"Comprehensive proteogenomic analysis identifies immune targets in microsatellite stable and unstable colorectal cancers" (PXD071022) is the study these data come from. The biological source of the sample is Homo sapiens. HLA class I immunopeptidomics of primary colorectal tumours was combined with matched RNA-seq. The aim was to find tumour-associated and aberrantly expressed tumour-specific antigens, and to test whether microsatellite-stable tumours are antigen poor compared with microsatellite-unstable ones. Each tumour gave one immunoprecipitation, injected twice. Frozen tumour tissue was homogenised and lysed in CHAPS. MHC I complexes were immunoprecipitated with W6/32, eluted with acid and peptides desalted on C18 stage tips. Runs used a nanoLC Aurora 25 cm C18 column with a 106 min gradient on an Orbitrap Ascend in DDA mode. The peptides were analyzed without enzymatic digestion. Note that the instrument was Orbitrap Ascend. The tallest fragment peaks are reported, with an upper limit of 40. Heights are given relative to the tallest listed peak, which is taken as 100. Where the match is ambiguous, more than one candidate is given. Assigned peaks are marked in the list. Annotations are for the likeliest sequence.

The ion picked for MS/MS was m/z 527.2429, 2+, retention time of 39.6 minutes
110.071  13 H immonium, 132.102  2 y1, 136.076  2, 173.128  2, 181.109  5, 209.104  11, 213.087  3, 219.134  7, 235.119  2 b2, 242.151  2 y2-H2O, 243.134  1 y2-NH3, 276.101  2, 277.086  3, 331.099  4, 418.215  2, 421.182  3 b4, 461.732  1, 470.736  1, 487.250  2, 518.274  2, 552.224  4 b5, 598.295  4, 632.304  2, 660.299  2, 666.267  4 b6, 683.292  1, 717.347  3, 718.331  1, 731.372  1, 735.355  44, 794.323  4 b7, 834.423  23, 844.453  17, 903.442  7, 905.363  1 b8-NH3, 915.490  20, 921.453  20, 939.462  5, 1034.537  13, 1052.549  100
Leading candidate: HPDAMNQQL
Probability: 0.90
Runners-up: none
Modifications: none
Chemical formula: C43H68N14O15S
Calculated monoisotopic mass: 1052.4709 Da
Error: +0.3 ppm
Matched intensity: 11%
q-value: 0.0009
Source protein: Dystonin (DST, Q03001)
Precursor neutral mass: 1052.471 Da
Another precursor seems to contribute: HATRGPDVSL, charge 2, m/z 526.78; its peaks: b2 209.10, y2 219.13, b7 735.36, b8 834.42, y8 844.45, y9 915.49, b9 921.45